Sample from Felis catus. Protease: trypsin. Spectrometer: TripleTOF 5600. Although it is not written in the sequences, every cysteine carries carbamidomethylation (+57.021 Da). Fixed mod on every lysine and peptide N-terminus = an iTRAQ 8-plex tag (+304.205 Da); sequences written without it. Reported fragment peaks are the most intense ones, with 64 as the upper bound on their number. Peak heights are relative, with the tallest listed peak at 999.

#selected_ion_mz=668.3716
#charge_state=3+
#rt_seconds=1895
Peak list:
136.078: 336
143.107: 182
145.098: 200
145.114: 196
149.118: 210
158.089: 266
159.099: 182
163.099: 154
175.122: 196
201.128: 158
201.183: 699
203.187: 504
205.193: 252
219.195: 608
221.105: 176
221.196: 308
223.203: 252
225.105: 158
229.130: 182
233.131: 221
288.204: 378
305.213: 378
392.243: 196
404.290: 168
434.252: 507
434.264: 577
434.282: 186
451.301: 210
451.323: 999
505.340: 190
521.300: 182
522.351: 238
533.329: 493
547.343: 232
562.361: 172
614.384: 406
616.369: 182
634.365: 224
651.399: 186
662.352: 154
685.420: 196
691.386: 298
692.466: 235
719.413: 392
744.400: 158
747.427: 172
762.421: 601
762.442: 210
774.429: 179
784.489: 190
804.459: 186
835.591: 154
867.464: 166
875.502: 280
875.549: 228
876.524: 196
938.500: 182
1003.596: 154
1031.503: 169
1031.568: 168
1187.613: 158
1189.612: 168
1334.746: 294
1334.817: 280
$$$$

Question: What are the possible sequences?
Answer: {"EVTQLQSEVAYK": "very high"}

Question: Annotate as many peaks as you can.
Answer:
| m/z | ion |
|---|---|
| 451.32 | y1 +K |
| 614.38 | y2 +Y |
| 685.42 | y3 +A |
| 784.49 | y4 +V |
| 434.25 | b1 +E |
| 533.33 | b2 +V |
| 634.37 | b3 +T |
| 762.42 | b4 +Q |
| 875.50 | b5 +L |
| 616.37 | b3-H2O |
| 136.08 | Imm-Y |
| 305.21 | whole tag |

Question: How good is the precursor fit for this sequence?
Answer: Theoretical m/z 668.3805; mass error -13.3 ppm.

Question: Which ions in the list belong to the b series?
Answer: b1, b2, b3, b4 and b5.

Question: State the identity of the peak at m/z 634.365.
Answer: m/z 634.365 is due to b3, that is, the first 3 residues (EVT), charge 1+.